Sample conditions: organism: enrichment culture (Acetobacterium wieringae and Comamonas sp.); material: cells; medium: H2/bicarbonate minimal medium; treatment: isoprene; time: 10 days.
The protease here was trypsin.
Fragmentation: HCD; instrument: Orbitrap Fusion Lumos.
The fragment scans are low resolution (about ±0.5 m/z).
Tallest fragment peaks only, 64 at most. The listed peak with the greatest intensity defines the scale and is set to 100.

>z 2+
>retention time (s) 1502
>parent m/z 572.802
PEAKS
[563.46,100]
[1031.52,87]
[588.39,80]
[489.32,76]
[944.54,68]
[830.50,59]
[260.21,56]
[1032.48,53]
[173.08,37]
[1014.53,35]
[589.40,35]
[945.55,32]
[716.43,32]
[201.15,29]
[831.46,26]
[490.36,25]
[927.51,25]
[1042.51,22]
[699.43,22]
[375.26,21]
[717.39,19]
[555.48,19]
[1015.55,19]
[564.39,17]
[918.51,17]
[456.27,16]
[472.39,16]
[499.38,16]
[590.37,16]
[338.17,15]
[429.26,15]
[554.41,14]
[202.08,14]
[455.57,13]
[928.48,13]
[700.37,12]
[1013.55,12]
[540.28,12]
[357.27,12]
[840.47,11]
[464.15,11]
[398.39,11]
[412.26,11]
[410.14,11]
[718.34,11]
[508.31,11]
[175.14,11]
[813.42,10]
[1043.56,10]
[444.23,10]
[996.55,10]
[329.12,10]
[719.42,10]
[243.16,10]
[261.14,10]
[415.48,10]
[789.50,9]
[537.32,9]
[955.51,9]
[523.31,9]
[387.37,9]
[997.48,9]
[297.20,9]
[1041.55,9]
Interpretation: LSNNQVNDLK (99%)
Elemental formula: C47H81N15O18; Share of listed intensity explained: 72%; Bond coverage: 8 of 9; Observed mass: 1143.589 Da
Labelled peaks: 260.21 [y_2+]; 375.26 [y_3+]; 489.32 [y_4+]; 588.39 [y_5+]; 716.43 [y_6+]; 830.50 [y_7+]; 944.54 [y_8+]; 1031.52 [y_9+]; 201.15 [b_2+]; 429.26 [b_4+]; 243.16 [y_2-NH3+]; 357.27 [y_3-H2O+]; 699.43 [y_6-NH3+]; 813.42 [y_7-NH3+]; 927.51 [y_8-NH3+]; 1013.55 [y_9-H2O+]; 1014.53 [y_9-NH3+]; 297.20 [b_3-H2O+]; 412.26 [b_4-NH3+]; 540.28 [b_5-NH3+]; 173.08 [a_2+]; 563.46 [p-H2O++]; 490.36 [y_4+ isotope]; 589.40 [y_5+ isotope]; 700.37 [y_6-NH3+ isotope]; 717.39 [y_6+ isotope]; 831.46 [y_7+ isotope]; 928.48 [y_8-NH3+ isotope]; 945.55 [y_8+ isotope]; 1015.55 [y_9-NH3+ isotope]; 1032.48 [y_9+ isotope]